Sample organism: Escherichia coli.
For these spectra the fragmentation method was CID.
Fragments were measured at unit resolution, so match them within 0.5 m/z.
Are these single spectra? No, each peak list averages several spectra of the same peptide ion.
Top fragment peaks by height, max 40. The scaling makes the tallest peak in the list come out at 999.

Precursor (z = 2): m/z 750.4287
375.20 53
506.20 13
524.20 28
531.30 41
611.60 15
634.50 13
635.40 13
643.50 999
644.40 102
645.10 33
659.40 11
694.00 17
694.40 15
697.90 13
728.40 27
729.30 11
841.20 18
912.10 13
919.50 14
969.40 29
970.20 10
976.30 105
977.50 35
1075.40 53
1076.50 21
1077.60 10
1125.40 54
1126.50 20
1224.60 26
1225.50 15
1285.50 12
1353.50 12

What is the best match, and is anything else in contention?
ITPIVGM[Oxidation]LQGVVEK [99%]

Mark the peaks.
y12++ = 643.50, y9+ = 976.30, b11+ = 1125.40, y10+ = 1075.40, y3+ = 375.20, y5+ = 531.30, b9+ = 969.40, b5+ = 524.20, b7+ = 728.40, b12+ = 1224.60, y10+ isotope = 1076.50, b11+ isotope = 1126.50, b12+ isotope = 1225.50, b7+ isotope = 729.30

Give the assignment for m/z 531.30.
m/z 531.30 represents y5+, namely the last 5 residues (GVVEK), charge 1+.